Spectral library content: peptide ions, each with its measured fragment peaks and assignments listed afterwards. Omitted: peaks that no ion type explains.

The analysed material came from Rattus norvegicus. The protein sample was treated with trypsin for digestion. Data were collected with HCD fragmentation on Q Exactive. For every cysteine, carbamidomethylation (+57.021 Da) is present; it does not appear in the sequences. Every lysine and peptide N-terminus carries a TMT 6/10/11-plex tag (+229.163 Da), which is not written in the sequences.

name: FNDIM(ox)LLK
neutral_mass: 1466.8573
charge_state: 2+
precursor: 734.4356
mz_values: [230.170,349.243,376.276,377.238,463.287,489.360,491.280,578.314,602.443,606.308,685.481,691.397,702.436,719.391,725.432,798.565,802.429,866.426,913.589,915.512,979.511,1027.634,1028.594,1092.593]
intensity_values: [40,9,20,10,3,10,5,3,7,42,13,15,100,11,2,12,10,3,3,9,2,6,6,1]
label: ["intact tag","a1","y1","b1","a2","y2","b2","a3","y3","b3","y4-CH4SO","a4","precursor-CH4SO(2+)","b4","precursor-H2O(2+)","y5-CH4SO","b5-CH4SO","b5","y6-CH4SO","b6-CH4SO","b6","y7-CH4SO","b7-CH4SO","b7"]
ID confidence: near certain, 99%

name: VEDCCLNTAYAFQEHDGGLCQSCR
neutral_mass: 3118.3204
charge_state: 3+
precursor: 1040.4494
mz_values: [110.071,120.081,133.043,136.076,175.119,198.087,207.113,216.098,230.170,235.107,253.093,267.108,276.134,301.244,329.238,335.150,422.182,458.280,550.239,573.308,595.248,710.268,733.339,797.328,865.372,893.366,937.397,978.453,1006.452,1052.420,1120.490,1189.481,1221.536,1292.574,1318.513,1446.573,1455.631,1526.679,1593.647,1594.645,1664.674]
intensity_values: [47,28,15,47,27,15,12,18,47,15,14,7,8,7,7,6,14,13,13,37,11,16,23,7,19,49,100,6,40,49,26,44,16,22,21,13,14,13,15,17,13]
label: ["immonium H","immonium F","immonium C(cam)","immonium Y","y1","int NT-H2O","int AY-CO","int NT","intact tag","int AY","int HD","y4-NH3(2+)","int FQ","a1","b1","y2","y3","b2","y4","b3","y10(2+)","y5","b4","y13(2+)","a5","b5","y8","a6","b6","y9","b7","y10","b8","b9","y11","y12","b10","b11","y13","y13 isotope","y14"]
ID confidence: near certain, 99%

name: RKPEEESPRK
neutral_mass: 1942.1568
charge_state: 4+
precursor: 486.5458
mz_values: [230.170,306.704,358.734,376.275,386.268,409.907,423.255,476.801,482.040,482.289,482.539,515.346,519.970,523.303,541.322,549.836,600.819,605.844,612.401,614.359,648.869]
intensity_values: [97,9,42,30,11,11,30,12,14,100,77,5,16,5,12,22,20,14,14,21,5]
label: ["intact tag","y3-NH3(2+)","y4(2+)","y1","b1","b6(3+)","y5(2+)","b4-NH3(2+)","precursor-H2O(4+)","precursor-NH3(4+)","precursor-NH3(4+) isotope","y2-NH3","y9(3+)","b9(3+)","b5-NH3(2+)","b5(2+)","y8(2+)","b6-NH3(2+)","y3-NH3","b6(2+)","b7-H2O(2+)"]
ID confidence: very likely, 90%

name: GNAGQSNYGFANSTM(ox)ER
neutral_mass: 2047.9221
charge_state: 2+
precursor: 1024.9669
mz_values: [120.081,158.092,175.119,230.170,259.197,287.192,304.162,373.239,401.235,444.276,472.272,488.244,529.292,575.276,629.356,657.353,689.319,744.383,760.358,830.427,858.428,964.448,992.968,1016.452,1021.489,1078.510,1127.512,1197.584,1225.580,1296.610,1328.585,1410.653,1513.669,1584.697,1698.745]
intensity_values: [4,2,13,11,1,6,1,4,12,6,8,3,4,3,5,10,2,5,3,3,9,6,100,2,5,9,5,6,6,3,5,5,7,2,3]
label: ["immonium F","y1-NH3","y1","intact tag","a1","b1","y2","a2","b2","a3","b3","y4-CH4SO","b4","y5-CH4SO","a5","b5","y6-CH4SO","b6","y7-CH4SO","a7","b7","y9-CH4SO","precursor-CH4SO(2+)","precursor-NH3(2+)","b8","b9","y10-CH4SO","a10","b10","b11","y12-CH4SO","b12","y14-CH4SO","y15-CH4SO","y16-CH4SO"]
ID confidence: near certain, 99%

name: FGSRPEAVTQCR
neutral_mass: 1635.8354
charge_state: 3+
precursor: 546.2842
mz_values: [112.087,120.081,133.043,158.092,175.119,199.108,227.102,230.170,298.139,318.123,339.200,377.238,379.213,434.260,446.181,452.248,463.207,480.731,487.767,493.297,521.293,537.301,540.281,564.256,578.819,587.824,630.808,651.853,660.366,663.324,734.362,863.404,886.464,957.493,960.456]
intensity_values: [43,26,24,30,75,20,28,95,14,33,47,21,15,20,9,29,13,10,26,13,21,28,12,69,22,33,21,29,82,35,64,19,21,12,100]
label: ["immonium R-NH3","immonium F","immonium C(cam)","y1-NH3","y1","int PE-CO","int PE","intact tag","int PEA","y2-NH3","b4(2+)","b1","b5-NH3(2+)","b2","y3-NH3","b6(2+)","y3","y8(2+)","b7(2+)","a3","b3","b8(2+)","precursor-H2O(3+)","y4","b9-H2O(2+)","b9(2+)","y11(2+)","b10(2+)","b4-NH3","y5","y6","y7","b6-NH3","b7-NH3","y8"]
ID confidence: near certain, 99%

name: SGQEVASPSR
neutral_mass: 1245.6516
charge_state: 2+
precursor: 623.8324
mz_values: [102.055,112.087,157.097,157.109,158.092,175.119,185.092,230.170,245.124,289.207,317.201,342.177,359.203,374.223,429.210,446.235,474.287,502.281,517.272,603.330,614.827,616.339,631.324,702.396,730.392,745.382,773.433,801.428,860.468,870.451,888.460,930.463]
intensity_values: [4,13,12,5,16,73,17,88,19,16,18,65,26,16,17,14,9,29,16,21,59,37,100,10,62,10,12,59,16,17,59,35]
label: ["immonium E","immonium R-NH3","int SP-CO","y1-H2O","y1-NH3","y1","int SP","intact tag","y2-NH3","a1","b1","y3-NH3","y3","b2","y4-NH3","y4","a3","b3","y5","a4","precursor-H2O(2+)","y6","b4","a5","b5","y7","a6","b6","a7","b7-H2O","b7","y9"]
ID confidence: near certain, 99%